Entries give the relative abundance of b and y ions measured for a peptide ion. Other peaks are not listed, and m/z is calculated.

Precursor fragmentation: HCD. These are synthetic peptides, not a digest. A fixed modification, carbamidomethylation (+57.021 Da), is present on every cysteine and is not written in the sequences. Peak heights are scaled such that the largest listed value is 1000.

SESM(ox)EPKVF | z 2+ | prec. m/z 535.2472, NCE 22
mz:166.09 int:470 <y_1>
mz:217.08 int:600 <b_2>
mz:265.15 int:140 <y_2>
mz:304.11 int:110 <b_3>
mz:393.25 int:40 <y_3>
mz:403.17 int:50 <b_7²⁺>
mz:427.21 int:710 <y_7²⁺>
mz:451.15 int:70 <b_4>
mz:452.71 int:300 <b_8²⁺>
mz:490.30 int:350 <y_4>
mz:491.73 int:50 <y_8²⁺>
mz:580.19 int:230 <b_5>
mz:619.34 int:160 <y_5>
mz:677.24 int:20 <b_6>
mz:766.38 int:150 <y_6>
mz:805.34 int:170 <b_7>
mz:853.41 int:1000 <y_7>
mz:904.41 int:500 <b_8>
mz:982.46 int:10 <y_8>

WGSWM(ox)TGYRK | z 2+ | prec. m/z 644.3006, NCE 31
mz:147.11 int:320 <y_1>
mz:244.11 int:400 <b_2>
mz:303.21 int:220 <y_2>
mz:331.14 int:460 <b_3>
mz:466.28 int:80 <y_3>
mz:479.23 int:120 <y_7²⁺>
mz:522.75 int:660 <y_8²⁺>
mz:523.30 int:360 <y_4>
mz:551.26 int:620 <y_9²⁺>
mz:624.35 int:1000 <y_5>
mz:771.38 int:670 <y_6>
mz:957.46 int:520 <y_7>
mz:1044.49 int:410 <y_8>
mz:1101.51 int:690 <y_9>
mz:1141.49 int:80 <b_9>

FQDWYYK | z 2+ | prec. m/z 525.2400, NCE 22
mz:147.11 int:70 <y_1>
mz:276.13 int:410 <b_2>
mz:310.18 int:90 <y_2>
mz:391.16 int:70 <b_3>
mz:451.71 int:60 <y_6²⁺>
mz:473.24 int:60 <y_3>
mz:577.24 int:20 <b_4>
mz:659.32 int:120 <y_4>
mz:740.30 int:30 <b_5>
mz:774.35 int:1000 <y_5>
mz:902.40 int:210 <y_6>

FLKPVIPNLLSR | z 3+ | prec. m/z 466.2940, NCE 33
mz:175.12 int:100 <y_1>
mz:261.16 int:70 <b_2>
mz:262.15 int:200 <y_2>
mz:350.21 int:410 <y_6²⁺>
mz:375.24 int:370 <y_3>
mz:389.25 int:40 <b_3>
mz:398.26 int:10 <b_7²⁺>
mz:486.31 int:40 <b_4>
mz:488.32 int:370 <y_4>
mz:504.81 int:10 <y_9²⁺>
mz:568.86 int:30 <y_10²⁺>
mz:585.38 int:430 <b_5>
mz:602.36 int:590 <y_5>
mz:698.46 int:280 <b_6>
mz:699.41 int:1000 <y_6>
mz:812.50 int:30 <y_7>
mz:909.56 int:40 <b_8>
mz:911.57 int:20 <y_8>
mz:1008.62 int:30 <y_9>

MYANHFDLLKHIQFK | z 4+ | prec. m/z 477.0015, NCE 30
mz:147.11 int:220 <y_1>
mz:294.18 int:310 <y_2>
mz:295.11 int:90 <b_2>
mz:309.13 int:20 <b_5²⁺>
mz:336.70 int:600 <y_5²⁺>
mz:400.74 int:120 <y_6²⁺>
mz:422.24 int:170 <y_3>
mz:457.28 int:70 <y_7²⁺>
mz:475.94 int:180 <y_11³⁺>
mz:513.83 int:250 <y_8²⁺>
mz:513.95 int:140 <y_12³⁺>
mz:535.32 int:380 <y_4>
mz:537.63 int:520 <y_13³⁺>
mz:571.34 int:150 <y_9²⁺>
mz:591.99 int:1000 <y_14³⁺>
mz:644.87 int:280 <y_10²⁺>
mz:672.38 int:610 <y_5>
mz:713.40 int:320 <y_11²⁺>
mz:770.43 int:270 <y_12²⁺>
mz:800.48 int:220 <y_6>
mz:805.94 int:180 <y_13²⁺>
mz:913.56 int:80 <y_7>
mz:1141.67 int:30 <y_9>

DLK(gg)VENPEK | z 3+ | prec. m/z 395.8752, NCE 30
mz:147.11 int:380 <y_1>
mz:187.11 int:160 <y_3²⁺>
mz:229.12 int:260 <b_2>
mz:236.13 int:50 <b_3²⁺>
mz:244.13 int:10 <y_4²⁺>
mz:276.16 int:140 <y_2>
mz:373.21 int:1000 <y_3>
mz:471.26 int:590 <b_3>
mz:479.25 int:100 <y_7²⁺>
mz:487.25 int:390 <y_4>
mz:570.32 int:60 <b_4>
mz:616.29 int:470 <y_5>
mz:699.37 int:40 <b_5>
mz:715.36 int:370 <y_6>

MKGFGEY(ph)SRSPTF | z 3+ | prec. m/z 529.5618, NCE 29
mz:166.09 int:1000 <y_1>
mz:260.14 int:150 <b_2>
mz:267.13 int:70 <y_2>
mz:317.16 int:20 <b_3>
mz:464.23 int:30 <b_4>
mz:521.25 int:20 <b_5>
mz:568.73 int:60 <b_9²⁺>
mz:607.32 int:30 <y_5>
mz:612.25 int:230 <b_10²⁺>
mz:635.76 int:20 <y_10²⁺>
mz:650.30 int:30 <b_6>
mz:660.78 int:70 <b_11²⁺>
mz:694.35 int:130 <y_6>
mz:711.30 int:880 <b_12²⁺>
mz:728.32 int:230 <y_12²⁺>
mz:937.38 int:100 <y_7>

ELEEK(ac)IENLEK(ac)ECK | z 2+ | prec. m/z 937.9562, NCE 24
mz:243.13 int:110 <b_2>
mz:307.14 int:160 <y_2>
mz:372.18 int:130 <b_3>
mz:436.19 int:310 <y_3>
mz:606.29 int:370 <y_4>
mz:671.32 int:180 <b_5>
mz:735.33 int:400 <y_5>
mz:816.89 int:140 <y_12²⁺>
mz:962.46 int:440 <y_7>
mz:1091.50 int:1000 <y_8>
mz:1140.58 int:150 <b_9>
mz:1204.59 int:800 <y_9>
mz:1374.69 int:120 <y_10>

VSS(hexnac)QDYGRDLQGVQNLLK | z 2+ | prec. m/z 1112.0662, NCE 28
mz:147.11 int:170 <y_1>
mz:260.20 int:340 <y_2>
mz:373.28 int:210 <y_3>
mz:487.32 int:320 <y_4>
mz:615.38 int:450 <y_5>
mz:752.42 int:1000 <y_13²⁺>
mz:771.47 int:380 <y_7>
mz:809.93 int:40 <y_14²⁺>
mz:873.96 int:120 <y_15²⁺>
mz:899.53 int:150 <y_8>
mz:982.47 int:160 <b_16²⁺>
mz:1012.61 int:310 <y_9>
mz:1019.02 int:180 <y_16²⁺>
mz:1062.53 int:120 <y_17²⁺>
mz:1096.49 int:50 <b_8>
mz:1127.64 int:60 <y_10>
mz:1211.52 int:260 <b_9>
mz:1324.60 int:50 <b_10>
mz:1340.76 int:50 <y_12>
mz:1452.66 int:240 <b_11>
mz:1503.83 int:290 <y_13>
mz:1608.75 int:190 <b_13>
mz:1736.81 int:60 <b_14>

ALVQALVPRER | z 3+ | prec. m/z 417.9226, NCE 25
mz:175.12 int:20 <y_1>
mz:185.13 int:160 <b_2>
mz:279.16 int:10 <y_4²⁺>
mz:284.20 int:20 <b_3>
mz:328.70 int:30 <y_5²⁺>
mz:385.24 int:40 <y_6²⁺>
mz:420.76 int:240 <y_7²⁺>
mz:484.79 int:560 <y_8²⁺>
mz:534.32 int:1000 <y_9²⁺>
mz:557.32 int:30 <y_4>
mz:590.86 int:50 <y_10²⁺>